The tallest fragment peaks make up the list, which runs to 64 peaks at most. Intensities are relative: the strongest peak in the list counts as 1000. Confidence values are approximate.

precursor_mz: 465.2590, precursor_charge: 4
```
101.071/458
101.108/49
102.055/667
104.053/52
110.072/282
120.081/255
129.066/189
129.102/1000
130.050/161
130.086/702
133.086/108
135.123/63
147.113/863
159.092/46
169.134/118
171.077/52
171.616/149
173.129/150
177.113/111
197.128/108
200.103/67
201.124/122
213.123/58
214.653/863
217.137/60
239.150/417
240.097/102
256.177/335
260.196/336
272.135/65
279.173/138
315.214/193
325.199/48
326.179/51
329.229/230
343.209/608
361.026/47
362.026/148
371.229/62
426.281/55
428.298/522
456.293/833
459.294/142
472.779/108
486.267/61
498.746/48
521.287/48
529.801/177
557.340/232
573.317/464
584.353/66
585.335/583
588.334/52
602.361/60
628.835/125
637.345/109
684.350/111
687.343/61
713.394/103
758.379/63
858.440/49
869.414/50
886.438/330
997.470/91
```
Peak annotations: y1 = 147.113; y2 = 260.196; y4 = 459.294; y5 = 588.334; y8²⁺ = 472.779; y9²⁺ = 529.801; y10²⁺ = 573.317; y11²⁺ = 637.345; b2 = 256.177; b3 = 343.209; b4 = 456.293; b5 = 585.335; b6 = 713.394; y1-H2O = 129.102; y1-NH3 = 130.086; y3-NH3 = 371.229; y9-NH3²⁺ = 521.287; y11-NH3²⁺ = 628.835; b2-NH3 = 239.150; b3-H2O = 325.199; b3-NH3 = 326.179; a3 = 315.214; a4 = 428.298; a5 = 557.340; internal SL-CO = 173.129; internal AQ = 200.103; internal SL = 201.124; internal RSLE = 486.267; Q immonium = 101.071; K immonium = 101.108; E immonium = 102.055
Sequence: VRSLEQSNSRLEAQIK (prob. 99%)
Modifications: none
Chemical formula: C77H136N26O27
Calculated mass: 1857.0068 Da
Error: +0.0 ppm
Share of listed intensity explained: 69%
Bonds covered: 11 of 15
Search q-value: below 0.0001
Precursor neutral mass: 1857.007 Da
Order not shown by the fragments: V1-R2, S9-L11, A13-Q14

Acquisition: Taxonomy: Mus musculus. Experimental condition: fraction: SAX fraction pH 11. Protease for the digest: trypsin. Fragmentation mode: HCD.